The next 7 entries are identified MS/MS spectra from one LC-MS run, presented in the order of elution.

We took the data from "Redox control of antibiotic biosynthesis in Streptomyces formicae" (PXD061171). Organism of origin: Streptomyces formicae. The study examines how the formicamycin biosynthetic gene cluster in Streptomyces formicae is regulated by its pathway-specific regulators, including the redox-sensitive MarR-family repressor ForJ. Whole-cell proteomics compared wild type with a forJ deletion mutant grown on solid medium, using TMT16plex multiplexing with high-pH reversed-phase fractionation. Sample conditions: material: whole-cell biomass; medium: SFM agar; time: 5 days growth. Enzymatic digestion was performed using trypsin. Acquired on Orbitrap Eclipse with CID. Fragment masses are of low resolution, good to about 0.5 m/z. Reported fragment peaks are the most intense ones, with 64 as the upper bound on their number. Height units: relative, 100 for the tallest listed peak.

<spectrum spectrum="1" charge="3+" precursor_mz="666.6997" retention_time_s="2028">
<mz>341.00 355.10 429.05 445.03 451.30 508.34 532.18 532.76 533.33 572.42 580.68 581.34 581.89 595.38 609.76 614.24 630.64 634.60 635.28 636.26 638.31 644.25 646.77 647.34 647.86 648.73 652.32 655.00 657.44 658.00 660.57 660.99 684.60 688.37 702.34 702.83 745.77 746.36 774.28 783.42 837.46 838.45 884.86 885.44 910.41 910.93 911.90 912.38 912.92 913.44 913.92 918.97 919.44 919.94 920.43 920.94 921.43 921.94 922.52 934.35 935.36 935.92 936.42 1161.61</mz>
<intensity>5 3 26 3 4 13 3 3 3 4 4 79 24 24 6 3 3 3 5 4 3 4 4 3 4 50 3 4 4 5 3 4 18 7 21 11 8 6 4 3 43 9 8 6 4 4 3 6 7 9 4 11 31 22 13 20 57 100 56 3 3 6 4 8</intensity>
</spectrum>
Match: [+304.2071]-NRPVTSSDGGQSGK[+304.2071]
P(correct): 0.99
Next best: none in contention
Chemical formula: C70[13C]14H142N22[15N]4O29
Monoisotopic mass: 1997.0787 Da
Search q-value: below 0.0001
Source protein: Putative protease (KY5_3968c, A0A291QBV5)
Order not fixed by the main ion series: N1-D8
Peaks accounted for: 451.30: y1, 508.34: y2, 581.34: b8^2, 595.38: y3, 638.31: b10^2, 702.34: b11^2, 837.46: y6, 838.45: y6+i, 1161.61: b8

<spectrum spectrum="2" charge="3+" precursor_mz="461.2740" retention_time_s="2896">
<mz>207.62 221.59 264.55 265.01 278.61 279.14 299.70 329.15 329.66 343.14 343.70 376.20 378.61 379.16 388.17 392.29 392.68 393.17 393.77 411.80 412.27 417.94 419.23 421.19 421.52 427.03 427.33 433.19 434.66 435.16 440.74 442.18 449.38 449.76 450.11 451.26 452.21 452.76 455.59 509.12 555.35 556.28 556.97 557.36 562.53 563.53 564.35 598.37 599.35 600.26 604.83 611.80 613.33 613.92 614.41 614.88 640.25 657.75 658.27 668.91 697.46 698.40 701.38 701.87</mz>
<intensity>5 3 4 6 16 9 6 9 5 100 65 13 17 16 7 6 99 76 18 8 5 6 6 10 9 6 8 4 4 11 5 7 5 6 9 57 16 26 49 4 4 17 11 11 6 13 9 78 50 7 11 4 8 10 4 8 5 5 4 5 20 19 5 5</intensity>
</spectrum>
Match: [+304.2071]-GGHEVFK[+304.2071]
P(correct): 0.95
Next best: none in contention
Chemical formula: C51[13C]14H102N12[15N]4O16
Monoisotopic mass: 1380.8011 Da
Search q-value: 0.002
Source protein: Enoyl-CoA hydratase / 3-hydroxyacyl-CoA dehydrogenase / 3-hydroxybutyryl-CoA epimerase (KY5_6197c, A0A291QIE8)
Order not fixed by the main ion series: G1-G2
Peaks accounted for: 278.61: b3^2, 343.14: b4^2, 392.68: b5^2, 419.23: b2, 451.26: y1, 452.21: y1+i, 455.59: parent-H2O^3, 556.28: b3, 598.37: y2, 697.46: y3

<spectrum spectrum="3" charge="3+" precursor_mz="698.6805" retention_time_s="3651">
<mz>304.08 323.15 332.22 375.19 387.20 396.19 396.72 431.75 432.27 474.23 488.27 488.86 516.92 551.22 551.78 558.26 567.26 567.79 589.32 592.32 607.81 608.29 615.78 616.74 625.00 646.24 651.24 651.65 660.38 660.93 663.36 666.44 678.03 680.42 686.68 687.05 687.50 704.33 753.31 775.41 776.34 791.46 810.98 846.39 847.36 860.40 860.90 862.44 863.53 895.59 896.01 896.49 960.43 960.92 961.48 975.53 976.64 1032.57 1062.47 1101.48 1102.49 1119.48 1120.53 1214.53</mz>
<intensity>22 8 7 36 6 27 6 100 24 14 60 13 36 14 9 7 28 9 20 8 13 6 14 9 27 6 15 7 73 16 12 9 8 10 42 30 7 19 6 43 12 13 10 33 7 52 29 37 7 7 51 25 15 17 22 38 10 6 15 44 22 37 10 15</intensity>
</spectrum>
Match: [+304.2071]-DATAQALGTDAADDVAER
P(correct): 0.99
Next best: none in contention
Chemical formula: C79[13C]7H141N23[15N]2O35
Monoisotopic mass: 2093.0197 Da
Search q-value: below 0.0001
Source protein: Iron-sulfur cluster assembly scaffold protein for SUF system, SufE2 (KY5_1841c, A0A291Q568)
Order not fixed by the main ion series: D1-T3
Peaks accounted for: 304.08: y2, 332.22: b4^2, 375.19: y3, 431.75: b6^2, 474.23: y4, 488.27: b7^2, 516.92: b8^2, 551.22: y11-H2O^2, 558.26: b9-H2O^2, 567.26: b9^2, 589.32: y5, 592.32: b3, 607.81: y12-H2O^2, 615.78: b10-H2O^2, 625.00: b10^2, 660.38: b11^2, 663.36: b4, 687.05: b12-H2O^2, 704.33: y6, 753.31: b13^2, 775.41: y7, 776.34: y7+i, 791.46: b5, 810.98: b14^2, 846.39: y8, 847.36: y8+i, 860.40: b15^2, 862.44: b6, 863.53: b6+i, 896.01: b16^2, 960.92: b17^2, 961.48: y9, 975.53: b7, 976.64: b7+i, 1032.57: b8, 1062.47: y10, 1119.48: y11, 1120.53: y11+i, 1214.53: y12-H2O

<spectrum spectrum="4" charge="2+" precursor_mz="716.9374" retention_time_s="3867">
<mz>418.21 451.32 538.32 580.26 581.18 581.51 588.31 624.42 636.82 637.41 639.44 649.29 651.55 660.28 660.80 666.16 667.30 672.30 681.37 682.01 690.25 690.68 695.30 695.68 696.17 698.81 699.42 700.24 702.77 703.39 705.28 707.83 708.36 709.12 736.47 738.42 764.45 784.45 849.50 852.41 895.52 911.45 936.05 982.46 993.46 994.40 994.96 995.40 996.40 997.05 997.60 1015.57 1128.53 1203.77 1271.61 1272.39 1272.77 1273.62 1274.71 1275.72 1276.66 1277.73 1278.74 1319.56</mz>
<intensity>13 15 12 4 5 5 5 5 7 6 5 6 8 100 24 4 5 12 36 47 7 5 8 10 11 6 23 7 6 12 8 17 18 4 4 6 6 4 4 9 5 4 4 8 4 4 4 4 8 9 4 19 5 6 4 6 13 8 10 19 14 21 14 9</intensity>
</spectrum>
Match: [+304.2071]-LYNSLSK[+304.2071]
P(correct): 0.99
Next best: none in contention
Chemical formula: C53[13C]14H111N11[15N]4O18
Monoisotopic mass: 1431.8583 Da
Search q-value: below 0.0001
Source protein: 3-hydroxybutyryl-CoA dehydrogenase, 3-hydroxyacyl-CoA dehydrogenase (KY5_1386, A0A291Q4K8)
Order not fixed by the main ion series: none
Peaks accounted for: 418.21: b1, 451.32: y1, 538.32: y2, 581.51: b2, 651.55: y3, 667.30: a3, 695.30: b3, 707.83: parent-H2O^2, 738.42: y4, 764.45: b4-H2O, 852.41: y5, 895.52: b5, 982.46: b6, 1015.57: y6

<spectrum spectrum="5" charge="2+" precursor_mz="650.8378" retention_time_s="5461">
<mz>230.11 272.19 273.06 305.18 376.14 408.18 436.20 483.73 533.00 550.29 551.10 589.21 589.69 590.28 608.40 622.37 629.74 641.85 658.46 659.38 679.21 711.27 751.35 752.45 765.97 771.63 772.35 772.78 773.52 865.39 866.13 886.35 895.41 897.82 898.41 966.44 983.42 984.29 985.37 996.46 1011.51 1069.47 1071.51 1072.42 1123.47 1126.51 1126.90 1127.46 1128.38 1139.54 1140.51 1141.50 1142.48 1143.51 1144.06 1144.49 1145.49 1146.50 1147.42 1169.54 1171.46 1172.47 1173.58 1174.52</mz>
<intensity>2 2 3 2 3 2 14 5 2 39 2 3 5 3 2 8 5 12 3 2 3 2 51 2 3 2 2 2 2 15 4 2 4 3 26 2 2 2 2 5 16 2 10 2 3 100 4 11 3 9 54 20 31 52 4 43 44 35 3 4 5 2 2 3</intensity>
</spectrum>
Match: [+304.2071]-MWEFLDR
P(correct): 0.99
Next best: none in contention
Chemical formula: C54[13C]7H90N12[15N]2O15S
Monoisotopic mass: 1299.6606 Da
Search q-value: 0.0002
Source protein: Large ribosomal subunit protein uL5 (rplE, A0ABY3WDW5)
Order not fixed by the main ion series: none
Peaks accounted for: 272.19: y2-H2O, 273.06: y2-NH3, 408.18: a1, 436.20: b1, 550.29: y4, 551.10: y4+i, 622.37: b2, 641.85: parent-H2O^2, 751.35: b3, 752.45: b3+i, 865.39: y6, 898.41: b4, 1011.51: b5, 1126.51: b6

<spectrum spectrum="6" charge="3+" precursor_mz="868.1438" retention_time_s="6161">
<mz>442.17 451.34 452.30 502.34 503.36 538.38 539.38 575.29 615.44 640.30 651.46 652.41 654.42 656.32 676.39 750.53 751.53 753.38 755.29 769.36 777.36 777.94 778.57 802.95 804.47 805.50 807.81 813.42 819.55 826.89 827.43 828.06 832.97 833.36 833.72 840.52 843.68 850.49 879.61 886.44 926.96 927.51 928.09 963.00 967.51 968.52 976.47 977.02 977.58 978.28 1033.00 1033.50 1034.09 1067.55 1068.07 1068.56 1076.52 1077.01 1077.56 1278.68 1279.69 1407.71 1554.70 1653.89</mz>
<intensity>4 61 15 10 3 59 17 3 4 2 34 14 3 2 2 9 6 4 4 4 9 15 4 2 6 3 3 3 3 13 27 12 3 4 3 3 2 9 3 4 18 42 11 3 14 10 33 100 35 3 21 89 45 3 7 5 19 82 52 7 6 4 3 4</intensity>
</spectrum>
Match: [+304.2071]-GQWQYPDVQFVAEVISK[+304.2071]
P(correct): 0.99
Next best: none in contention
Chemical formula: C109[13C]14H186N24[15N]4O33
Monoisotopic mass: 2601.4088 Da
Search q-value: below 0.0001
Source protein: Putative restriction endonuclease domain-containing protein (KY5_3611, A0A291QAB6)
Order not fixed by the main ion series: G1-W3, P6-V8, Q9-F10
Peaks accounted for: 451.34: y1, 452.30: y1+i, 538.38: y2, 539.38: y2+i, 651.46: y3, 652.41: y3+i, 676.39: b3, 750.53: y4, 777.36: b10^2, 804.47: b4, 805.50: b4+i, 826.89: b11^2, 879.61: y5, 926.96: b13^2, 967.51: b5, 968.52: b5+i, 976.47: b14^2, 1033.50: b15^2, 1067.55: b16-H2O^2, 1077.01: b16^2, 1278.68: b8, 1279.69: b8+i

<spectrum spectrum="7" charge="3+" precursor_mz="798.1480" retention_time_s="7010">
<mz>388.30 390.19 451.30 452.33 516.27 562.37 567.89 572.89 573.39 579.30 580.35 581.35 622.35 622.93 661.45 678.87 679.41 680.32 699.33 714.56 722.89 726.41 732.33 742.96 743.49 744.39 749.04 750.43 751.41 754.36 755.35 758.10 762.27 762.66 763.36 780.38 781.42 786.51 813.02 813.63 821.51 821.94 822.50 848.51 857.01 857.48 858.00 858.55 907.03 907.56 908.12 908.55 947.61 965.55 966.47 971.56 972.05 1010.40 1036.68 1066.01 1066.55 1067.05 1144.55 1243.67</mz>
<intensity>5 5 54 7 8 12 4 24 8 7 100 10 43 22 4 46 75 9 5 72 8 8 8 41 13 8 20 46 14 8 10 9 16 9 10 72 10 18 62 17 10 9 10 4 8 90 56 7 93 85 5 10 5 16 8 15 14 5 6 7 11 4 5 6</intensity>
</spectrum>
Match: [+304.2071]-QVSLADLIVLAGSAAVEK[+304.2071]
P(correct): 0.99
Next best: none in contention
Chemical formula: C95[13C]14H188N22[15N]4O32
Monoisotopic mass: 2391.4234 Da
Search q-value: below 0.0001
Source protein: Catalase-peroxidase (katG, A0A291Q0V3)
Order not fixed by the main ion series: Q1-I8
Peaks accounted for: 451.30: y1, 452.33: y1+i, 562.37: y2-H2O, 580.35: y2, 581.35: y2+i, 622.35: b9^2, 661.45: y3-H2O, 678.87: b10^2, 679.41: y3, 680.32: y3+i, 714.56: b11^2, 742.96: b12^2, 750.43: y4, 751.41: y4+i, 813.02: b14-H2O^2, 821.51: y5, 821.94: b14^2 or y14-H2O^2, 848.51: b15-H2O^2, 857.48: b15^2, 907.03: b16^2, 908.55: y6, 947.61: y7-H2O, 965.55: y7, 966.47: y7+i, 971.56: b17^2 or y17-H2O^2, 1036.68: y8, 1144.55: b8, 1243.67: b9